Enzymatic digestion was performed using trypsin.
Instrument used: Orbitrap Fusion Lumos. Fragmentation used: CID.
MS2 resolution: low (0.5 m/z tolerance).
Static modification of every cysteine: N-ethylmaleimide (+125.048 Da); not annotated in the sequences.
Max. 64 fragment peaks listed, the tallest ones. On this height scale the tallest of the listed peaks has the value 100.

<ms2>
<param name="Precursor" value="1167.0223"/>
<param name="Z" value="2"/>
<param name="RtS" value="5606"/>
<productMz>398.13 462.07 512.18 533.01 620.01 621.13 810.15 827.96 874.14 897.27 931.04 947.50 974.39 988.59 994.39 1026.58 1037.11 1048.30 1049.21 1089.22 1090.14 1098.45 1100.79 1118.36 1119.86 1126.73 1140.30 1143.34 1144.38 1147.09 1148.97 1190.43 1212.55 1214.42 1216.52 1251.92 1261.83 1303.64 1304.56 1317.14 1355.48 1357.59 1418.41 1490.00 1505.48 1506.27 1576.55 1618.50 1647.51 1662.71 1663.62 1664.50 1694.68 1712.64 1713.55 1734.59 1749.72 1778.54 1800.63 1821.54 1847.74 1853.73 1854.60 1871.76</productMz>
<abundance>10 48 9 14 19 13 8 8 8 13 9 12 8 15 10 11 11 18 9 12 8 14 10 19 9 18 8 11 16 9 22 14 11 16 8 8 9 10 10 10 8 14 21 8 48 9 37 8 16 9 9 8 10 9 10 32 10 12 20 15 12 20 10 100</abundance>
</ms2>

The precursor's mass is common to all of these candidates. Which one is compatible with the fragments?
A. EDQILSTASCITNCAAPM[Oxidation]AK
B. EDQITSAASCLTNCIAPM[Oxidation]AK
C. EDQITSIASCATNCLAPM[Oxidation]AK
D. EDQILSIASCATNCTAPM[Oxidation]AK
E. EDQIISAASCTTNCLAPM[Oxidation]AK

EDQIISAASCTTNCLAPM[Oxidation]AK (E). b and y ions matched to peaks: 7 for A, 8 for B, 8 for C, 9 for D and 16 for E.

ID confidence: 0.99
Interpreted peaks:
462.07,y4
533.01,y5
874.14,y7
897.27,b9-18
1089.22,y9
1090.14,y9 isotope
1143.34,b10
1190.43,y10
1418.41,y11
1505.48,y12
1576.55,y13
1647.51,y14
1734.59,y15
1800.63,b15
1847.74,y16
1853.73,b16-18
1871.76,b16